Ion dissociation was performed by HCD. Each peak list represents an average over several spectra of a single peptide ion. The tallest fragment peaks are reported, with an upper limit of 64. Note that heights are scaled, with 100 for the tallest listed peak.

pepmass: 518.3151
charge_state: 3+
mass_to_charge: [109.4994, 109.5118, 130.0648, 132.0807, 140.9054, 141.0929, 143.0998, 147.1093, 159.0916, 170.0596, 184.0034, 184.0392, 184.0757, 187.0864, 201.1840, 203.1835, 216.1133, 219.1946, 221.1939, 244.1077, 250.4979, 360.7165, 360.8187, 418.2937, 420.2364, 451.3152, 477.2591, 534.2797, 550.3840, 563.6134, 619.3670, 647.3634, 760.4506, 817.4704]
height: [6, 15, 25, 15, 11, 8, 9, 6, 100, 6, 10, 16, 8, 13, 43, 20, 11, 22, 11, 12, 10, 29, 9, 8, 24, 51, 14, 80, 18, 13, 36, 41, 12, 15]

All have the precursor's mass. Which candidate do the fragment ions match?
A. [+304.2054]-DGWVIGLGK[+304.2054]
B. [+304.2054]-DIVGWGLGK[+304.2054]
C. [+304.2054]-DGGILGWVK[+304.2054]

The answer is [+304.2054]-DGGILGWVK[+304.2054], option C. The counts of b and y ions that match are 3 for A, 2 for B and 8 for C.

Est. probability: 99%
What each peak is: 451.3152 y1+ | 550.3840 y2+ | 420.2364 b1+ | 477.2591 b2+ | 534.2797 b3+ | 647.3634 b4+ | 760.4506 b5+ | 817.4704 b6+ | 619.3670 a4+ | 216.1133 int GW-CO | 244.1077 int GW | 159.0916 W immonium